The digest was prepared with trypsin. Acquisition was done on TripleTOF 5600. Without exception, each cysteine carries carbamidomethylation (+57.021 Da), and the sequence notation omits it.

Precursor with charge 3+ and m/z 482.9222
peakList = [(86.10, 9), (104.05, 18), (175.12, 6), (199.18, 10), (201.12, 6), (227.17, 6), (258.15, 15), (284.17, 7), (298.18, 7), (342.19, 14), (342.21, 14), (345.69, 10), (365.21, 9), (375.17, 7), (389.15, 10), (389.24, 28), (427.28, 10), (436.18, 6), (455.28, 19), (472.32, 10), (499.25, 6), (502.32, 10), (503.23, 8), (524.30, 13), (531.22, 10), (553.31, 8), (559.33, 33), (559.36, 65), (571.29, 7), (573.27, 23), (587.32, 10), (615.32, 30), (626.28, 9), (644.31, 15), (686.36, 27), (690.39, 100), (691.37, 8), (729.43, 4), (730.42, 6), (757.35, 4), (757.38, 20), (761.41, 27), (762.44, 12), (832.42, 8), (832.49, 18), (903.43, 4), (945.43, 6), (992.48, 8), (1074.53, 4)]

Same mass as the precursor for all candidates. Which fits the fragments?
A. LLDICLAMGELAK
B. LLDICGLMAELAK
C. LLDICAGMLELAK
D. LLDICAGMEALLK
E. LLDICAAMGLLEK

Select E (LLDICAAMGLLEK). Count the b and y ions that match: 4 for A, 4 for B, 6 for C, 6 for D and 11 for E.

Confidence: 99%
Ion assignments: 690.39 -> y6; 559.33 -> y5; 615.32 -> b5; 389.24 -> y3; 761.41 -> y7; 686.36 -> b6; 757.38 -> b7; 455.28 -> b4; 258.15 -> y2-H2O; 199.18 -> a2; 345.69 -> y6²⁺; 502.32 -> y4; 587.32 -> a5; 86.10 -> imm(L/I); 992.48 -> y9; 945.43 -> b9; 227.17 -> b2